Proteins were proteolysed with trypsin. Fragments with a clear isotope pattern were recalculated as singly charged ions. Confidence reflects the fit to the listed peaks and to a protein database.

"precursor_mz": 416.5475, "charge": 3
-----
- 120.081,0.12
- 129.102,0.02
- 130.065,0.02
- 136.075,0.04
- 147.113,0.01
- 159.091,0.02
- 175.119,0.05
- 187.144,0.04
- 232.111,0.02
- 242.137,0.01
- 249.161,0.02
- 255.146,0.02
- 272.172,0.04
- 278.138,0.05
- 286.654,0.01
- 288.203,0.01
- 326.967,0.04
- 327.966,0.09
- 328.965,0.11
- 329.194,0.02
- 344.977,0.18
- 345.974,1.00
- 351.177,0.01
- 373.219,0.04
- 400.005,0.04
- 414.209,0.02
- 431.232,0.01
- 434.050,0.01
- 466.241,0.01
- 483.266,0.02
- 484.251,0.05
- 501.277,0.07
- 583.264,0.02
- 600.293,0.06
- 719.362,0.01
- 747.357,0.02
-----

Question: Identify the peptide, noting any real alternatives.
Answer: QREWFQTPR (prob. 99%)

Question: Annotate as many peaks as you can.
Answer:
  120.081 imm(F)
  501.277 y4
  600.293 b4
  484.251 y4-NH3
  175.119 y1
  373.219 y3
  272.172 y2
  747.357 b5
  255.146 y2-NH3
  159.091 imm(W)
  583.264 b4-NH3
  414.209 b3
  483.266 y4-H2O
  242.137 y4-H2O^2
  719.362 a5